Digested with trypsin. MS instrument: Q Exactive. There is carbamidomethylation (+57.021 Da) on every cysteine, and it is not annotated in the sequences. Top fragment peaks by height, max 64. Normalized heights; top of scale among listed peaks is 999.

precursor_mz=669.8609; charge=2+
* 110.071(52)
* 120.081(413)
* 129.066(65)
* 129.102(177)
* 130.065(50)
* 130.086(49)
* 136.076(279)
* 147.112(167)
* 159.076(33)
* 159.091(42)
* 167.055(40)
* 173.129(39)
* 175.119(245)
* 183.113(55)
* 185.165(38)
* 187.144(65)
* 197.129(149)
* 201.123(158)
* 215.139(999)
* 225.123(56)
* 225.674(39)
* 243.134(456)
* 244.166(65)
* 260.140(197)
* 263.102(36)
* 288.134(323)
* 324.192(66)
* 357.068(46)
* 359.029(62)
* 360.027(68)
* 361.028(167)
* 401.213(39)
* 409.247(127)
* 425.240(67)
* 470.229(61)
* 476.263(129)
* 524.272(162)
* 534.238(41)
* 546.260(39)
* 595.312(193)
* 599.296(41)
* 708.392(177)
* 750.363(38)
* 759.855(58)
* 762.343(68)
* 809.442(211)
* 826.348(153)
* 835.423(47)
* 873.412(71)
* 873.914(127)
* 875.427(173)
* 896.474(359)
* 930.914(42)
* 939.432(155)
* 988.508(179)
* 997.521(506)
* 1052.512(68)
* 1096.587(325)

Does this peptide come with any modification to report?
No, nothing to report.

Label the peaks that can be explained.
[(147.112, "y1"), (409.247, "y3"), (524.272, "y4"), (595.312, "y5"), (708.392, "y6"), (809.442, "y7"), (896.474, "y8"), (997.521, "y9"), (1096.587, "y10"), (243.134, "b2"), (129.102, "y1-18"), (130.086, "y1-17"), (225.123, "b2-18"), (324.192, "b3-18"), (425.240, "b4-18"), (215.139, "a2"), (173.129, "int VT-28"), (183.113, "int VT-18"), (201.123, "int VT"), (136.076, "Imm-Y")]

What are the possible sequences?
1. EIVTSTLADYVK: very strong

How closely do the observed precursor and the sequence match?
Using the theoretical m/z of 669.8612, one obtains an error of -0.4 ppm.

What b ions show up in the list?
b2.

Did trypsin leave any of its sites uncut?
Zero.

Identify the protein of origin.
peptidylprolyl isomerase (A0A3Q7H040), residues 680 to 691.